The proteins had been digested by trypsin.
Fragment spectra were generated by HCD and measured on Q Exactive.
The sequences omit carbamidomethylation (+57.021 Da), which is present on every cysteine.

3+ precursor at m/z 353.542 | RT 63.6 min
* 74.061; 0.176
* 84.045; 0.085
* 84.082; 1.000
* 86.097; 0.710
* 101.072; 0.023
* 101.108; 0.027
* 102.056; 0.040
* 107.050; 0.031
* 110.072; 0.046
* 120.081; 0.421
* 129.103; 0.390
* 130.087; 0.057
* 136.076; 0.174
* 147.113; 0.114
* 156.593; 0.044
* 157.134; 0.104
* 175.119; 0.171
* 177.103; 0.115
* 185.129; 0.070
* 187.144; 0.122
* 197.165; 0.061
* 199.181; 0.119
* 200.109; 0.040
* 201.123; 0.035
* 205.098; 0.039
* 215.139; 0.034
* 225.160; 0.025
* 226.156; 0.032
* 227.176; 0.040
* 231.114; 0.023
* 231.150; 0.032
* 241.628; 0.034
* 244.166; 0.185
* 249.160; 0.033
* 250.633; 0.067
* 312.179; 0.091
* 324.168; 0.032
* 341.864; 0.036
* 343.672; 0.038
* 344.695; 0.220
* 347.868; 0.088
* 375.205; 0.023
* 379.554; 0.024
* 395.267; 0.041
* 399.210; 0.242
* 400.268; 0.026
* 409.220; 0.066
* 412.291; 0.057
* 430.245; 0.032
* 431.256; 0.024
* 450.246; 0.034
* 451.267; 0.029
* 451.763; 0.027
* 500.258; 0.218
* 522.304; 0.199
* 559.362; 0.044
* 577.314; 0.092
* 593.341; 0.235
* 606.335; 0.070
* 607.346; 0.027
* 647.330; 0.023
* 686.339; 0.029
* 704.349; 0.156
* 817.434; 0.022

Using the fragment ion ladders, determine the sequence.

The precursor has m/z 353.542 and charge 3+, which gives a neutral mass of 1057.604 Da.

The y ladder begins at 19.018 (water plus a proton) and is read from the C-terminus:
y1 175.119: +156.101 = R
y2 312.179: +137.060 = H
y3 399.210: +87.031 = S
y4 500.258: +101.048 = T
y5 647.330: +147.072 = F
y6 704.349: +57.019 = G
y7 817.434: +113.085 = L/I
MH+ minus the last y ion: 241.18 = perhaps K + L/I (order unknown)

b series, N-terminal end first, starting from the mass of a proton (1.007):
b(n) 412.291: +411.284 = a stretch that the mass alone does not identify
b(n) 559.362: +147.071 = F

That gives <241.18>LGFTSHR; these steps do not settle the rest. L is written for L/I.

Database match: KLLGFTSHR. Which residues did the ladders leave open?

The gap of 241.18 is KL, calculated 241.179.
The whole peptide comes to 1057.603 Da, against 1057.604 measured.

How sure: 0.99
Assigned peaks: 175.119 (y1) | 312.179 (y2) | 156.593 (y2 2+) | 399.210 (y3) | 200.109 (y3 2+) | 500.258 (y4) | 250.633 (y4 2+) | 647.330 (y5) | 324.168 (y5 2+) | 704.349 (y6) | 817.434 (y7) | 409.220 (y7 2+) | 412.291 (b4) | 559.362 (b5) | 241.628 (y4-H2O 2+) | 686.339 (y6-H2O) | 343.672 (y6-H2O 2+) | 225.160 (b2-NH3) | 395.267 (b4-NH3) | 101.108 (a1) | 347.868 (prec-NH3 3+) | 74.061 (imm(T)) | 84.082 (imm(K-NH3)) | 86.097 (imm(L/I)) | 110.072 (imm(H)) | 120.081 (imm(F))